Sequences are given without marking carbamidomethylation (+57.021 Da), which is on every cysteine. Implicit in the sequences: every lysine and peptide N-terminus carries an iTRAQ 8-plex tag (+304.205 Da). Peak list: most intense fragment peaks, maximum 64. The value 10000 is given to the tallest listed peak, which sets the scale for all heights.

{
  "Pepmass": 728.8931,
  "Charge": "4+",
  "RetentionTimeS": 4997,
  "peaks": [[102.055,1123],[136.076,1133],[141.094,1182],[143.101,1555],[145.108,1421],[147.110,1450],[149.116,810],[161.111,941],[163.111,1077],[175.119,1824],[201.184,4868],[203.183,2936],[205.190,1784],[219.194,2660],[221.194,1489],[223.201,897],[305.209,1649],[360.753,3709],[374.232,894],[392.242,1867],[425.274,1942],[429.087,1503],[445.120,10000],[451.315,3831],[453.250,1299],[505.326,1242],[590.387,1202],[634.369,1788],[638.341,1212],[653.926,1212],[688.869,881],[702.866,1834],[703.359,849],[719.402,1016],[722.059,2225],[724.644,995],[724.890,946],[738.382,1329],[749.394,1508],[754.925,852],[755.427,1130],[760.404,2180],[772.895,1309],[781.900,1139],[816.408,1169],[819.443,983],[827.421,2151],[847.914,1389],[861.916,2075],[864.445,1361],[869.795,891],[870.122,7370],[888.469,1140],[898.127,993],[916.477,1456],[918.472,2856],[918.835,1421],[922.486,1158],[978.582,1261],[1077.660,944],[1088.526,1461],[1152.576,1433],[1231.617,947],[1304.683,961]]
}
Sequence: SIEDRIQEEASCLVEELRK
P(correct): 0.99
Close rivals: nothing close
Mods: only the fixed ones; Elemental formula: C109[13C]14H210N34[15N]2O42S; Theoretical neutral mass: 2911.5534 Da; Share of listed intensity explained: 42%; Backbone bonds with an ion: 15 of 18; Order taken from the database: I6-E8, L17-R18
What each peak is: imm. E = 102.055 | cleaved tag = 305.209 | y3^2 = 360.753 | b1 = 392.242 | y4^2 = 425.274 | y1 = 451.315 | b5^2 = 453.250 | b2 = 505.326 | y2-17 = 590.387 | b3 = 634.369 | b8^2 = 638.341 | b9^2 = 702.866 | b9^2 M+1 = 703.359 | y9^2 = 719.402 | y15^3 = 722.059 | precursor-17^4 = 724.644 | precursor-17^4 M+1 = 724.890 | b10^2 = 738.382 | b4 = 749.394 | y10^2 = 754.925 | y10^2 M+1 = 755.427 | y16^3 = 760.404 | b11-18^2 = 772.895 | b11^2 = 781.900 | y11^2 = 819.443 | b12^2 = 861.916 | b5-17 = 888.469 | y5 = 978.582 | y6 = 1077.660 | b16-17^2 = 1088.526 | b18^2 = 1231.617

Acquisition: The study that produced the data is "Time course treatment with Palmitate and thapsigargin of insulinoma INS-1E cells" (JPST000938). In terms of species, the sample is from Rattus rattus. Experimental condition: material: INS-1E insulinoma cells; strain: INS-1E. The digesting enzyme was trypsin. The measurements used LTQ Orbitrap Velos as the mass spectrometer and HCD for fragmentation.